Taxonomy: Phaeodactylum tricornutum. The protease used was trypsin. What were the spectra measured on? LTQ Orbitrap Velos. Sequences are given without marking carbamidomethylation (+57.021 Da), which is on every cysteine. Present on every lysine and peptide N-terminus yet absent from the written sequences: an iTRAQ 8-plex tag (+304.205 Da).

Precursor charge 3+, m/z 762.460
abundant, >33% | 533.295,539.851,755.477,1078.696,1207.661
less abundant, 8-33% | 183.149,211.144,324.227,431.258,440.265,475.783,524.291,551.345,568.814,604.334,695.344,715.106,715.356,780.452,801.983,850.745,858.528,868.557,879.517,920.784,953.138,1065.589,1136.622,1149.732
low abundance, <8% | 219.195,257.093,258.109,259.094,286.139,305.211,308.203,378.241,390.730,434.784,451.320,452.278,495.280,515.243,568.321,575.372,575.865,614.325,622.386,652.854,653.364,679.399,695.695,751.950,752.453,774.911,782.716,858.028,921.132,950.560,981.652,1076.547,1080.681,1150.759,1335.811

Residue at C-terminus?
R, that is, arginine.

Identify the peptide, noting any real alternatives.
1. FVAGTVADAAPILPISAVLR [99%]

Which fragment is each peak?
755.48 y7; 378.24 y7^2; 868.56 y8; 434.78 y8^2; 981.65 y9; 1078.70 y10; 539.85 y10^2; 1149.73 y11; 575.37 y11^2; 1335.81 y13; 452.28 b1; 551.35 b2; 622.39 b3; 679.40 b4; 780.45 b5; 879.52 b6; 950.56 b7; 1065.59 b8; 1136.62 b9; 1207.66 b10; 183.15 internal PI-CO; 211.14 internal PI; 258.11 internal ADA; 286.14 internal VAD; 324.23 internal PIL; 305.21 whole tag

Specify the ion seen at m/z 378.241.
The ion y7^2 gives the peak at m/z 378.241; it corresponds to the last 7 residues (PISAVLR), charge 2+.

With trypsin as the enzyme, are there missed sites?
Missed cleavages: none.